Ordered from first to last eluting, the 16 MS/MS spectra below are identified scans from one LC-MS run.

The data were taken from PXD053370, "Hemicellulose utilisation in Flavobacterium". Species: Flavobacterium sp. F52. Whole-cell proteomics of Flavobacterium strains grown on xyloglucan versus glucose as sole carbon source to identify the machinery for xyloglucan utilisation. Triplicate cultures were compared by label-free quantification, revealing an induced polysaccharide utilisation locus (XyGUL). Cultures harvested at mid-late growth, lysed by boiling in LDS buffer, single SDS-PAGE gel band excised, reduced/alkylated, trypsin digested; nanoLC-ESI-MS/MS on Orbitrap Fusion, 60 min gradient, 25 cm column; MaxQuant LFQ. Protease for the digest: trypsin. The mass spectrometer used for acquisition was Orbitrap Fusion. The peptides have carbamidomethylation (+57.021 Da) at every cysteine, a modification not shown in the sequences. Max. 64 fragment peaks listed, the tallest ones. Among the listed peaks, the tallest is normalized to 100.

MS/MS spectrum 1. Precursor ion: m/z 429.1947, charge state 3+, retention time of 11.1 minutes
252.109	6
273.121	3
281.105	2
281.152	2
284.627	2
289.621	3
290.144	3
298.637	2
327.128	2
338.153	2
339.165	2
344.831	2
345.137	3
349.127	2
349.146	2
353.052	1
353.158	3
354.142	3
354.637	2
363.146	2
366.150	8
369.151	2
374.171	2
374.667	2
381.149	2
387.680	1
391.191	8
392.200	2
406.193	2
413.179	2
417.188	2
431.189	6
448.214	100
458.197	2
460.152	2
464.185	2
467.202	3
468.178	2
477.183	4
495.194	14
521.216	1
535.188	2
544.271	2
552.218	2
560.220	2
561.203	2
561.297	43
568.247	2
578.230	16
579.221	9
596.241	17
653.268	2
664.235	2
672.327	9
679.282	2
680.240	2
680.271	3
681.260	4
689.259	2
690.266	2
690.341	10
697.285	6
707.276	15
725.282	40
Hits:
1. GGHNETEIGTDR, 99%
Peak labels: 448.214: y4, 561.297: y5, 725.282: b7, 596.241: b6, 578.230: b6-H2O, 707.276: b7-H2O, 495.194: b5, 690.341: y6, 672.327: y6-H2O, 579.221: b6-NH3, 391.191: y3, 366.150: b4, 252.109: b3, 697.285: a7, 431.189: y4-NH3, 477.183: b5-H2O, 273.121: y2-NH3, 289.621: b6-H2O²⁺, 467.202: a5, 354.142: b7-H2O²⁺, 290.144: y2, 345.137: internal NET, 544.271: y5-NH3, 381.149: internal HNE, 338.153: a4, 363.146: b7²⁺, 374.171: y3-NH3, 281.152: y5²⁺, 354.637: b7-NH3²⁺, 568.247: a6, 349.127: b4-NH3, 327.128: internal NET-H2O, 387.680: y7-NH3²⁺

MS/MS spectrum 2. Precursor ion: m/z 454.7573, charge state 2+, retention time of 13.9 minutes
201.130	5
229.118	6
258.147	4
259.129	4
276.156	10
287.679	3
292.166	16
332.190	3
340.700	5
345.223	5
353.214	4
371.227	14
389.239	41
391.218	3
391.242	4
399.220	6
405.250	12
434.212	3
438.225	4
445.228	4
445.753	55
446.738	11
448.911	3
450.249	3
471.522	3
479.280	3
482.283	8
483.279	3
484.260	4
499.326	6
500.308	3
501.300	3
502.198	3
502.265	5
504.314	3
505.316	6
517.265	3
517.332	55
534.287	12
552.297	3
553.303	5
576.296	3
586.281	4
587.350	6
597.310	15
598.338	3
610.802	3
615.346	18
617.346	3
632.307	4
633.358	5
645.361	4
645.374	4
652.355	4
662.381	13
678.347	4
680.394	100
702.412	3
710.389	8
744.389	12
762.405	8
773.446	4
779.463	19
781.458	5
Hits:
1. EVYKLEK, 99%
Peak labels: 680.394: y5, 517.332: y4, 445.753: precursor-H2O²⁺, 389.239: y3, 779.463: y6, 615.346: b5-H2O, 292.166: internal YK, 371.227: y3-H2O, 662.381: y5-H2O, 744.389: b6-H2O, 534.287: internal YKLE, 405.250: internal YKL, 276.156: y2, 762.405: b6, 499.326: y4-H2O, 229.118: b2, 633.358: b5, 340.700: y5²⁺, 502.265: b4-H2O, 258.147: y2-H2O, 259.129: y2-NH3, 500.308: y4-NH3, 332.190: y5-NH3²⁺, 504.314: internal VYKL
Apparently also in the isolation window: EAIDHGLR/2 at m/z 455.74, with 345.223: y3, 482.283: y4, 597.310: y5, 710.389: y6

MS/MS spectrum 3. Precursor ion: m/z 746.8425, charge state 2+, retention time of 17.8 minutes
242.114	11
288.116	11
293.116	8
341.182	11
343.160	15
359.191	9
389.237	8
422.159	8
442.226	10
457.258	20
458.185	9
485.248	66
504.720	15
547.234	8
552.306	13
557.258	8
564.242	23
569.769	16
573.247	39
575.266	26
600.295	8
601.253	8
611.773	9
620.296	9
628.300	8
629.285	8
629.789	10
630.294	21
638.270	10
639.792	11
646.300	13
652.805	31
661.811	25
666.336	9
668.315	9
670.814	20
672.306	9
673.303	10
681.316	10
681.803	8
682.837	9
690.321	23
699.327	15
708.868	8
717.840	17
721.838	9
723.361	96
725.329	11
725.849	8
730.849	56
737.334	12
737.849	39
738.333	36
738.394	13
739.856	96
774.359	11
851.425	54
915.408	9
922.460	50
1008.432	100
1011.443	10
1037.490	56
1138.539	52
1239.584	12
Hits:
1. SFIHPENNSEYR, 90%
Peak labels: 1008.432: y8, 485.248: b4, 573.247: y9²⁺, 738.333: precursor-NH3²⁺, 564.242: y9-H2O²⁺, 504.720: y8²⁺, 629.789: y10²⁺

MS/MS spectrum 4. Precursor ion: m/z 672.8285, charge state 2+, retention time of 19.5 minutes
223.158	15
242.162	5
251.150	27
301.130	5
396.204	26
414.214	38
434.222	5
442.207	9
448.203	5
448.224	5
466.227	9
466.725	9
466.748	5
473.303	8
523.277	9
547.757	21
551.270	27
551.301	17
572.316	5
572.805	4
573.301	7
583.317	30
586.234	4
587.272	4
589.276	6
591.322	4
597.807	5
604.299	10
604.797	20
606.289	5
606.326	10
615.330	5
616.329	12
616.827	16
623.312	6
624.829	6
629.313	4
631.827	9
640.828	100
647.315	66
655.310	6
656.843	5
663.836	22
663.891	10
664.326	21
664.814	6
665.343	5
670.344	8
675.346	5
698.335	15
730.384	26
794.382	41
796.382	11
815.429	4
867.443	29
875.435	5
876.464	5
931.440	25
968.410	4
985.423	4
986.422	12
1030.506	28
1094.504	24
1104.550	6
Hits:
1. HLYHFPVM[+15.9949]ER, 99%
Peak labels: 640.828: precursor-CH4SO²⁺, 647.315: y5, 794.382: y6, 414.214: b3, 583.317: y5-CH4SO, 867.443: y7-CH4SO, 1030.506: y8-CH4SO, 251.150: b2, 551.270: b4, 730.384: y6-CH4SO, 396.204: b3-H2O, 931.440: y7, 1094.504: y8, 547.757: y8²⁺, 698.335: b5, 223.158: a2, 604.299: y9²⁺, 466.725: y7²⁺ M+1, 523.277: a4, 466.227: y7²⁺, 670.344: a5, 301.130: internal YH, 434.222: y7-CH4SO²⁺, 629.313: y5-H2O

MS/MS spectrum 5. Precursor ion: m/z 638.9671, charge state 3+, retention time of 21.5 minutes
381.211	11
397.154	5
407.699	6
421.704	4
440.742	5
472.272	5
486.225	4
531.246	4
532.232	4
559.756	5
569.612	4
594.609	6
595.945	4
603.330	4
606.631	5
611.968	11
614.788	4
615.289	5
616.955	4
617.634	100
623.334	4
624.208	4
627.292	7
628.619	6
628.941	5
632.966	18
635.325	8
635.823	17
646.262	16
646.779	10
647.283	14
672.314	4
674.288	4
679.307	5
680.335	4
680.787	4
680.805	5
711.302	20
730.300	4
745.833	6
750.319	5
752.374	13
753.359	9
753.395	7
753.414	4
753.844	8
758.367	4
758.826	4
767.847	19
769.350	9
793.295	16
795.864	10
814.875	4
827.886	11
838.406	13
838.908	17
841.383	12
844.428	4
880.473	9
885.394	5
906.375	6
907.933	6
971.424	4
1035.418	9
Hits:
1. MRENDM[+15.9949]LEKEEIFSK, 98%
Peak labels: 617.634: precursor-CH4SO³⁺, 711.302: b11²⁺, 767.847: b12²⁺, 632.966: precursor-H2O³⁺, 646.262: b5, 793.295: b6, 647.283: b10²⁺ M+1, 752.374: y6, 841.383: b13²⁺, 381.211: y3, 646.779: b10²⁺, 880.473: y7, 1035.418: b8, 635.325: y10²⁺, 906.375: b7, 397.154: b6²⁺, 440.742: y7²⁺, 971.424: b8-CH4SO, 623.334: y5

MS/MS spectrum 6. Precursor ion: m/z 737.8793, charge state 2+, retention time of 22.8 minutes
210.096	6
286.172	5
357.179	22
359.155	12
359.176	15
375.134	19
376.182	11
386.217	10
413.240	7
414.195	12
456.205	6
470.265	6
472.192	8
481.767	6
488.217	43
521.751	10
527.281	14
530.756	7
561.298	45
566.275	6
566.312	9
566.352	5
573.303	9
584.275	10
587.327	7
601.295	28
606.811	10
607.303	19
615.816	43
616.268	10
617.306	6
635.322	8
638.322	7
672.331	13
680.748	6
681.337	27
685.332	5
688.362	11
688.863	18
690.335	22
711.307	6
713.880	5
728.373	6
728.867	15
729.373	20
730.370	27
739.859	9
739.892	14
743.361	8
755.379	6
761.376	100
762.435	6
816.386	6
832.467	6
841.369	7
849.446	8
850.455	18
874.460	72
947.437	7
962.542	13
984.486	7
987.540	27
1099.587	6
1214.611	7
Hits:
1. LMNELIAEGKNDK, 99%
Peak labels: 761.376: y7, 874.460: y8, 561.298: y5, 488.217: b4, 615.816: y11²⁺, 601.295: b5, 987.540: y9, 681.337: y12²⁺, 690.335: y6, 729.373: precursor-NH3²⁺, 375.134: internal MNE, 607.303: y11-NH3²⁺, 359.176: b3, 728.867: precursor-H2O²⁺, 672.331: y6-H2O, 359.155: y3-NH3, 376.182: y3, 606.811: y11-H2O²⁺, 584.275: b5-NH3, 573.303: a5, 743.361: y7-H2O, 1099.587: b10

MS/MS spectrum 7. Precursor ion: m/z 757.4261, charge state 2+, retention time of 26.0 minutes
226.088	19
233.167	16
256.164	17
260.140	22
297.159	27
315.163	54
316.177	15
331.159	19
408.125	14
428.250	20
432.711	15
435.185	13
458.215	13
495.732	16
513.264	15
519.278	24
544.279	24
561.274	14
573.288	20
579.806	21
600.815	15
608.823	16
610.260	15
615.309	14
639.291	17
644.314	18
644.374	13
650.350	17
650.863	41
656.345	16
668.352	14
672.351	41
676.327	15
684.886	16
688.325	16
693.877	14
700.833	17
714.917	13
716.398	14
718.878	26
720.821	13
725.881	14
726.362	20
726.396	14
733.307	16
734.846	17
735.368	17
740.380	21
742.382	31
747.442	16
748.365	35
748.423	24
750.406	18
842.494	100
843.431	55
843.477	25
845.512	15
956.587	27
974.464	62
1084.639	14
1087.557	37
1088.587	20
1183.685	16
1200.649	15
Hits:
1. SKDVELPLLDKEK, 90%
Peak labels: 842.494: y7, 672.351: b6, 748.423: precursor-H2O²⁺, 519.278: y4, 331.159: b3, 1183.685: y10

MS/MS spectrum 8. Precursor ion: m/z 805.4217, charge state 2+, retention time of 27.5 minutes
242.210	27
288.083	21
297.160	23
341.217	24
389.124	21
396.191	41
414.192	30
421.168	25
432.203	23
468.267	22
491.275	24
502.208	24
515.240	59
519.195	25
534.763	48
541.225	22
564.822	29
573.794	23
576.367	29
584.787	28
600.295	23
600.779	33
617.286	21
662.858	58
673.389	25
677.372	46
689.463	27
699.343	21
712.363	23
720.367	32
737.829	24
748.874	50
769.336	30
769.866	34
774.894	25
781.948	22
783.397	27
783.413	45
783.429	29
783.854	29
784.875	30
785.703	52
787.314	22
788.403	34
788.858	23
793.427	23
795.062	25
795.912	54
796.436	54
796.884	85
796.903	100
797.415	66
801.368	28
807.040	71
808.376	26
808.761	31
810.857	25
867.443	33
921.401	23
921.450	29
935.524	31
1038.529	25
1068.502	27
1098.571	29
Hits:
1. LGDDTNSAFISTLKK, 90%
Peak labels: 796.903: precursor-NH3²⁺, 662.858: y12²⁺, 796.436: precursor-H2O²⁺, 748.874: y14²⁺, 720.367: y13²⁺, 576.367: y5, 689.463: y6, 502.208: b5, 921.401: b9

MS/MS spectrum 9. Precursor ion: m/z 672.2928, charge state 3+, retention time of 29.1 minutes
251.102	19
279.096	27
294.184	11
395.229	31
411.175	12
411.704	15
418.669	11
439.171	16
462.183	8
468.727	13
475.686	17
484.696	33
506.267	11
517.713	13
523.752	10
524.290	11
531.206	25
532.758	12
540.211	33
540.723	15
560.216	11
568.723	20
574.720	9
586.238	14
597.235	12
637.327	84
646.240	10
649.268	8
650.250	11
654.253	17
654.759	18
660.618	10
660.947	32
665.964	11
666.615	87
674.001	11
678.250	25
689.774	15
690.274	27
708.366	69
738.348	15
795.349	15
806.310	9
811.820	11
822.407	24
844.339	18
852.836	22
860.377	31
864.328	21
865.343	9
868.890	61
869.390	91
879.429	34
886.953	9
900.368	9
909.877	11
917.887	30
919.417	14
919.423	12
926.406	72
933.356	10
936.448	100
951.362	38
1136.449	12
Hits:
1. YDFDHWSQGGNANQTFK, 99%
Peak labels: 936.448: y9, 869.390: y15²⁺ M+1, 666.615: precursor-NH3³⁺, 637.327: y5, 926.406: y16²⁺, 708.366: y6, 868.890: y15²⁺, 951.362: b7, 879.429: y8, 540.211: b8²⁺, 860.377: y15-NH3²⁺, 395.229: y3, 917.887: y16-NH3²⁺, 279.096: b2, 531.206: b8-H2O²⁺, 678.250: b5, 822.407: y7, 852.836: b15-NH3²⁺, 864.328: b6, 568.723: b9²⁺, 251.102: a2, 654.759: b11²⁺ M+1, 654.253: b11²⁺, 439.171: internal DHW, 795.349: y14²⁺, 411.704: y7²⁺, 689.774: b12²⁺, 586.238: internal FDHW, 468.727: y9²⁺, 411.175: internal HWS, 532.758: y10²⁺, 1136.449: b9, 919.423: y9-NH3, 597.235: b10²⁺, 650.250: a5, 294.184: y2, 560.216: b9-NH3²⁺, 506.267: y4-NH3, 523.752: y10-H2O²⁺, 933.356: b7-H2O

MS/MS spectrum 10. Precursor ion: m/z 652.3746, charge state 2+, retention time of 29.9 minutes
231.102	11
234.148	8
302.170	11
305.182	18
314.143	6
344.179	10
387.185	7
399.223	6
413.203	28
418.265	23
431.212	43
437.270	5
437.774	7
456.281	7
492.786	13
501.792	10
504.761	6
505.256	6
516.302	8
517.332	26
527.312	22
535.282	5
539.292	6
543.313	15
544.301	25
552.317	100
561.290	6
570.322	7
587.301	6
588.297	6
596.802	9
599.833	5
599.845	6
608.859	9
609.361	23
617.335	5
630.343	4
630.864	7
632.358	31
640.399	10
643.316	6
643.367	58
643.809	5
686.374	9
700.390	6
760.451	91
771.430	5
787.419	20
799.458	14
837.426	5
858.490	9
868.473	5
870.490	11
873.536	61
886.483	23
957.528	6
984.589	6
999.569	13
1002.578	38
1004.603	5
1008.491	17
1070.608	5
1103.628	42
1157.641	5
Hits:
1. SITELISIQTAK, 98%
From protein: Phytoene desaturase (crtI, A0AA94F503)
Peak labels: 552.317: y10²⁺, 760.451: y7, 873.536: y8, 643.367: precursor-H2O²⁺, 431.212: b4, 1103.628: y10, 1002.578: y9, 413.203: b4-H2O, 544.301: b5, 543.313: y5-NH3, 492.786: y9-H2O²⁺, 302.170: b3, 501.792: y9²⁺, 344.179: internal ITE, 608.859: y11²⁺, 516.302: a5, 437.270: y8²⁺, 1157.641: b11, 630.343: y6-NH3

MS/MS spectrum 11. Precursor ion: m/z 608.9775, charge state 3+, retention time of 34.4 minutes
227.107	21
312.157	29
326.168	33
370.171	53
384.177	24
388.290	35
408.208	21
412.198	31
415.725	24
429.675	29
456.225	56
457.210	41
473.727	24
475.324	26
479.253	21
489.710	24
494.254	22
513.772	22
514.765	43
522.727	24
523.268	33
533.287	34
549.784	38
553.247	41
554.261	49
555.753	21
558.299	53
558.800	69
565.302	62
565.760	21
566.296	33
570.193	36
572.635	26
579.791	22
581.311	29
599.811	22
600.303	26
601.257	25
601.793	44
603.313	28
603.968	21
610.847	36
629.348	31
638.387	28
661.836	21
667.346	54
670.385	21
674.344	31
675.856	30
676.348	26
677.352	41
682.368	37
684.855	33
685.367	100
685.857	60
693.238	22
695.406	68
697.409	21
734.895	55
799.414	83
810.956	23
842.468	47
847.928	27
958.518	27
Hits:
1. MPEVPLNSDFGYSIKK, 98%
Peak labels: 695.406: y6, 667.346: b6, 554.261: b5, 842.468: y7, 457.210: b4, 388.290: y3, 326.168: internal PEV, 684.855: y12²⁺, 675.856: y12-H2O²⁺, 638.387: y5, 676.348: y12-NH3²⁺, 475.324: y4, 579.791: y10²⁺, 479.253: y8²⁺

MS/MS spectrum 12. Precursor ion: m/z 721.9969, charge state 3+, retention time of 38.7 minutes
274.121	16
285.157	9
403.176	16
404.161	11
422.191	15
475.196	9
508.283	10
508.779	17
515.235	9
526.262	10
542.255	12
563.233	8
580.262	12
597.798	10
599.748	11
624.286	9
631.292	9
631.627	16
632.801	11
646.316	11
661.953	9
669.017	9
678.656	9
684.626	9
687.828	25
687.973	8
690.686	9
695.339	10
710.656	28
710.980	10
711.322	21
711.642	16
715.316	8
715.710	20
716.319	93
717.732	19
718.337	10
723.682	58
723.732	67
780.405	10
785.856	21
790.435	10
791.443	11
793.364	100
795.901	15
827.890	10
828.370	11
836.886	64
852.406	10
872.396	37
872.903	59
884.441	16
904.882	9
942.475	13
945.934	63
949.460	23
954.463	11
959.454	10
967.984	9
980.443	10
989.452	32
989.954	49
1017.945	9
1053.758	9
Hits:
1. WSFASPDWHTPYAENDIK, 90%
Peak labels: 793.364: y13²⁺, 716.319: precursor-NH3³⁺, 836.886: y14²⁺, 945.934: y16²⁺, 872.903: y15²⁺ M+1, 989.954: y17²⁺ M+1, 872.396: y15²⁺, 989.452: y17²⁺, 949.460: y8, 403.176: b3-H2O, 274.121: b2, 828.370: y14-NH3²⁺, 980.443: y17-H2O²⁺, 827.890: y14-H2O²⁺, 852.406: y7

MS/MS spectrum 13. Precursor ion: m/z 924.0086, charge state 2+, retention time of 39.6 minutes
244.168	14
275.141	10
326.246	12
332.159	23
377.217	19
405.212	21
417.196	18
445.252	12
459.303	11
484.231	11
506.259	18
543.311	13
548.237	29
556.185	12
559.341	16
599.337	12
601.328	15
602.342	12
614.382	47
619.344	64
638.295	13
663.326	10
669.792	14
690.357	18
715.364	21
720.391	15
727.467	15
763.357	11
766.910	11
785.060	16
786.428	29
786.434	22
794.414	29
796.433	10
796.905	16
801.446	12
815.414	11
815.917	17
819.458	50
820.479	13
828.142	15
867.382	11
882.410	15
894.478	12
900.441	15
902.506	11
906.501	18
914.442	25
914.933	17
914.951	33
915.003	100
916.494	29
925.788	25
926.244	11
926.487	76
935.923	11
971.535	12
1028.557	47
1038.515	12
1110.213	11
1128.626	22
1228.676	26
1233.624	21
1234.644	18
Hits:
1. EKFTITVGDELPSGILK, 98%
Peak labels: 915.003: precursor-H2O²⁺, 619.344: b5, 819.458: b7, 614.382: y6, 1028.557: y10, 794.414: b15²⁺, 1228.676: y12, 786.434: y15-H2O²⁺, 405.212: b3, 1233.624: b11, 377.217: a3, 506.259: b4, 601.328: b5-H2O, 727.467: y7, 720.391: b6, 971.535: y9, 801.446: b7-H2O

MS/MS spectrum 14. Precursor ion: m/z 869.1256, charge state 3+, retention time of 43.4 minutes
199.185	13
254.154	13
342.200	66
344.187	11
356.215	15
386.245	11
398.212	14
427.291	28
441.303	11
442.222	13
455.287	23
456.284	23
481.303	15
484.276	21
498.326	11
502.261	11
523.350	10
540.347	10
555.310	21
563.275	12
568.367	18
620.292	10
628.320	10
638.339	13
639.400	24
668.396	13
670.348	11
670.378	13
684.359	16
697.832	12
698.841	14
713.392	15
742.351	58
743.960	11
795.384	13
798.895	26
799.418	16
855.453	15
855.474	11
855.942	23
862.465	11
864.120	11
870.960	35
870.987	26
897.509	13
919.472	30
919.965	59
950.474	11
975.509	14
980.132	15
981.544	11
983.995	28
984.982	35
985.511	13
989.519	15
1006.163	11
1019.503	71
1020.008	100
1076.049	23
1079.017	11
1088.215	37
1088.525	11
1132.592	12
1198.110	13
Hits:
1. VLELLAEGALLPNFTQTEFDKEK, 90%
Peak labels: 1020.008: y18²⁺ M+1, 1019.503: y18²⁺, 342.200: b3, 742.351: y12²⁺, 919.472: y16²⁺, 427.291: a4, 983.995: y17²⁺, 798.895: y13²⁺, 639.400: b6, 455.287: b4, 1076.049: y19²⁺, 568.367: b5, 356.215: internal LEL, 855.453: y14²⁺, 795.384: y6, 563.275: y9²⁺, 1132.592: y20²⁺, 386.245: y3-H2O

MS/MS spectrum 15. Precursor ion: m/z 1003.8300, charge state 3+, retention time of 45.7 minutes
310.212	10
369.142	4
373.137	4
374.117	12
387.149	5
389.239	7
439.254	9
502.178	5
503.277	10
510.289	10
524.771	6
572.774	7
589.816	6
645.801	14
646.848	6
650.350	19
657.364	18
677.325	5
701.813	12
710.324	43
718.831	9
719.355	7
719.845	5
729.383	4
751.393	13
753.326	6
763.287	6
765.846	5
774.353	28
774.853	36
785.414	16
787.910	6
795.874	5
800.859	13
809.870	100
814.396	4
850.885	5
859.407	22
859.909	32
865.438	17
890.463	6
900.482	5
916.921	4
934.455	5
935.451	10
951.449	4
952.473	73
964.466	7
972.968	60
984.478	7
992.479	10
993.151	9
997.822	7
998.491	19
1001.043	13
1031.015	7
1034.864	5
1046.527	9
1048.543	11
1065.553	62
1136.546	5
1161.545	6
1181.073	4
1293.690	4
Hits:
1. IPVEAFQNFDEEQAVNIISNTFNIEK, 99%
Peak labels: 952.473: y8, 1065.553: y9, 650.350: y5, 657.364: b6, 865.438: y7, 785.414: b7, 751.393: y6, 374.117: internal DEE, 1048.543: y9-NH3, 503.277: y4, 310.212: b3, 935.451: y8-NH3, 510.289: b5, 439.254: b4, 1046.527: b9, 389.239: y3, 997.822: precursor-H2O³⁺, 1161.545: b10, 524.771: y9-NH3²⁺, 646.848: y11²⁺, 589.816: y10²⁺, 387.149: internal EEQ, 934.455: y8-H2O, 502.178: internal DEEQ, 369.142: internal EEQ-H2O

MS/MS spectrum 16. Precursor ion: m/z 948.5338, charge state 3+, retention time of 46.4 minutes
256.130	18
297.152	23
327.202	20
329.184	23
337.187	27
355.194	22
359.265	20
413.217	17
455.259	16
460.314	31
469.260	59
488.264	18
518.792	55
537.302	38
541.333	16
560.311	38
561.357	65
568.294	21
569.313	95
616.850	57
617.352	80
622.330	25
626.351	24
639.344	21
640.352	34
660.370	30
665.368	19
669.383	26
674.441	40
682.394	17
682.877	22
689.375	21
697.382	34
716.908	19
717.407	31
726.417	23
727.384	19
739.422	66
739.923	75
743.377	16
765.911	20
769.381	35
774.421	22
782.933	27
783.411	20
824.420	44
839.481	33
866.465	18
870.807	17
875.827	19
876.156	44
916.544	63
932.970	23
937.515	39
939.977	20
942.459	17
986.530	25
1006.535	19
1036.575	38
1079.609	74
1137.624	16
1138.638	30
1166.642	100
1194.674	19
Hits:
1. SIPASVGNLANLVTLNLSYNQITTLVK, 90%
Peak labels: 1166.642: y10, 1079.609: y9, 561.357: y5, 916.544: y8, 674.441: y6, 537.302: b6-H2O, 697.382: y12²⁺, 460.314: y4, 327.202: internal NLV, 359.265: y3, 1006.535: b11-H2O, 1194.674: y22²⁺, 256.130: internal PAS, 413.217: internal NLAN, 1137.624: b12